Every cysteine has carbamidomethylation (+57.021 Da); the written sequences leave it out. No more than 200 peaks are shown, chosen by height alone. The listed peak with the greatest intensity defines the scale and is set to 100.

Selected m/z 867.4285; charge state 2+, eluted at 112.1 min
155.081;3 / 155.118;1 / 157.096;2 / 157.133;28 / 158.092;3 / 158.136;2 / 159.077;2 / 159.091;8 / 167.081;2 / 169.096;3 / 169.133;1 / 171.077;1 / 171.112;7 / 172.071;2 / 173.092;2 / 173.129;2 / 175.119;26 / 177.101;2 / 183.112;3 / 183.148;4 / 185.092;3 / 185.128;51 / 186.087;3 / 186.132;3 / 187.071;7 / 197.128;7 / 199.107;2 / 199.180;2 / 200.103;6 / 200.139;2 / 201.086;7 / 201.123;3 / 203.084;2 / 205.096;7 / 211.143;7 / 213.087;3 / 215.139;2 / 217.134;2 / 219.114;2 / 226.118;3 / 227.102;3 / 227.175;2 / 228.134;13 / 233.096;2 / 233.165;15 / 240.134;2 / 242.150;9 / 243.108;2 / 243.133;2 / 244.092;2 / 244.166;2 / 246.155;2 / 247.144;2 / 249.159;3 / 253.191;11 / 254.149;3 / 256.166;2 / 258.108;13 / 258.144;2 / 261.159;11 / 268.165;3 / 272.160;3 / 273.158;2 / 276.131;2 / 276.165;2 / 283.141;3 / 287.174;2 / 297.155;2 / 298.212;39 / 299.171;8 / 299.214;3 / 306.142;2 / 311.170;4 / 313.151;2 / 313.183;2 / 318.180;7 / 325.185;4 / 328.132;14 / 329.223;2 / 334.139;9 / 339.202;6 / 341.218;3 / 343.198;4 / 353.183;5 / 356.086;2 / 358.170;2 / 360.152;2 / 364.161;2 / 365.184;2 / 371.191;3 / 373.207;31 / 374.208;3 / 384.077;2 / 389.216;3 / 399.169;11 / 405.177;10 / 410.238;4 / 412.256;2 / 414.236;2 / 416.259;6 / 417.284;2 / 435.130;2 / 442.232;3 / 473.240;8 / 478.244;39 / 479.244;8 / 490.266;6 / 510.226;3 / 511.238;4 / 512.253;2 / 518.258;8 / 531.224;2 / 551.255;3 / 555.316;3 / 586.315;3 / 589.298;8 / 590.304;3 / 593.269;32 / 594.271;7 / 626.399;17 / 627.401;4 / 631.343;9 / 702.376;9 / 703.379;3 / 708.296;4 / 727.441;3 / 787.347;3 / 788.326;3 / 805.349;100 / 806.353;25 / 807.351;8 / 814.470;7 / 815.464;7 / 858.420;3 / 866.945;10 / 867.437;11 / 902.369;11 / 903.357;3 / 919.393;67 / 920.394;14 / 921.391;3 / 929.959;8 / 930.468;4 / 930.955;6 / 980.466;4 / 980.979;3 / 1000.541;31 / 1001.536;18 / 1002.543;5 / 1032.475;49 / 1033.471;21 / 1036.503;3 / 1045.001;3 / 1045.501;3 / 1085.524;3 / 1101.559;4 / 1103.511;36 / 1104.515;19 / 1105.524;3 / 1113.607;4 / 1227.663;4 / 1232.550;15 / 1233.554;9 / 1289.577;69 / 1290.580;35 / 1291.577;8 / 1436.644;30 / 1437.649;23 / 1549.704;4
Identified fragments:
y1 175.119
y2 276.165
y4 478.244
y5 593.269
y6 708.296
y7 805.349
y8 919.393
y9 1032.475
y10 1103.511
y11 1232.550
y12 1289.577
y13 1436.644
b2 185.128
b3 298.212
b6 631.343
b7 702.376
b8 815.464
y1-NH3 158.092
y7-NH3 788.326
y8-NH3 902.369
a2 157.133
precursor-H2O^2 858.420
internal AT-H2O 155.081
internal GE-CO 159.077
internal AT 173.092
internal FG-CO 177.101
internal PD-CO 185.092
internal GE 187.071
internal LL-CO 199.180
internal LN-CO 200.139
internal EA 201.086
internal MA 203.084
internal FG 205.096
internal PD 213.087
internal LL 227.175
internal LN 228.134
internal LF-CO 233.165
internal GEA 258.108
internal LF 261.159
internal ALN 299.171
internal LFG 318.180
internal LNP 325.185
internal FGE 334.139
internal GEAL 371.191
internal FGEA 405.177
a2 13C 158.136
b2 13C 186.132
b3 13C 299.214
y4 13C 479.244
y5 13C 594.271
b7 13C 703.379
y7 13C 806.353
y7 13C2 807.351
y8 13C 920.394
y8 13C2 921.391
y9 13C 1033.471
y10 13C 1104.515
y10 13C2 1105.524
y11 13C 1233.554
y12 13C 1290.580
y12 13C2 1291.577
y13 13C 1437.649
Peptide candidates:
1. ALLFGEALNPDDMATR | 0.99
Modifications: none; Chemical formula: C75H120N20O25S; Theoretical neutral mass: 1732.8454 Da; Precursor error: -1.7 ppm; Bond coverage: 13 of 15; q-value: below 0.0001; From protein: ABC transporter, ATP binding/permease protein (SPO0110, Q5LWQ5); Protein's organism: Ruegeria pomeroyi; Measured neutral mass: 1732.842 Da; Order not shown by the fragments: A1-L2, M13-A14

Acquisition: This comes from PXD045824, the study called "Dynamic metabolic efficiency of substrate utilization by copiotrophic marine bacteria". The study's record names Alteromonas macleodii and Ruegeria pomeroyi DSS-3. Protein extracts, tryptic digest; trap and C18 Reprosil-Gold nanoLC column, 190 min formic acid/acetonitrile gradient; Orbitrap Fusion, orbitrap MS1 at 240000 resolution, data-dependent ion-trap MS/MS, label-free. Conditions of this sample: strain: DSS-3; material: cells; medium: acetate. Digested with trypsin. Acquired on Orbitrap Fusion.